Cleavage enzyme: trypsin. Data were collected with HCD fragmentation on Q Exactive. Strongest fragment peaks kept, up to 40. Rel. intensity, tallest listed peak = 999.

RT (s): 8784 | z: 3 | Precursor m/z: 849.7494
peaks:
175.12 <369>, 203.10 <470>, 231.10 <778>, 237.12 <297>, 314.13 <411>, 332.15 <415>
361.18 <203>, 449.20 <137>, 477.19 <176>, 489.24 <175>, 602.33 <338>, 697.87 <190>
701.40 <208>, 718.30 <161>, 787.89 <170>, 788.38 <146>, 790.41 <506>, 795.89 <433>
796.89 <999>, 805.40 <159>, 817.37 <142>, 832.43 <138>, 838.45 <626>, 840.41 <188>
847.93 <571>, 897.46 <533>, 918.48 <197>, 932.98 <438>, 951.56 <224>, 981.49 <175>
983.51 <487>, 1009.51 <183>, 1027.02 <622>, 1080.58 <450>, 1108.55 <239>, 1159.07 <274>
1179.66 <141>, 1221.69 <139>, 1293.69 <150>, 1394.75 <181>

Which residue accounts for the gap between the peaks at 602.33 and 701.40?
They sit 99.07 apart, and that matches valine (V) (residue mass 99.07).

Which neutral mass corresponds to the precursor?
2546.226 Da, obtained as 3 × (m/z − 1.00728).

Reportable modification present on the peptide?
No modifications to list.

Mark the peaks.
175.12 y1, 203.10 a2, 231.10 b2, 314.13 b3-H2O, 332.15 b3, 361.18 y3, 477.19 b4-H2O, 489.24 y4, 602.33 y5, 697.87 y12 2+, 701.40 y6, 790.41 y14 2+, 838.45 y7, 847.93 y15 2+, 897.46 y16 2+, 932.98 y17 2+, 983.51 y18 2+, 1027.02 y19 2+, 1080.58 y9, 1108.55 y20 2+, 1159.07 y21 2+, 1179.66 y10, 1293.69 y11, 1394.75 y12

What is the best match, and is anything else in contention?
TETYSTAVDGQTNVEIHVLQGER, 0.99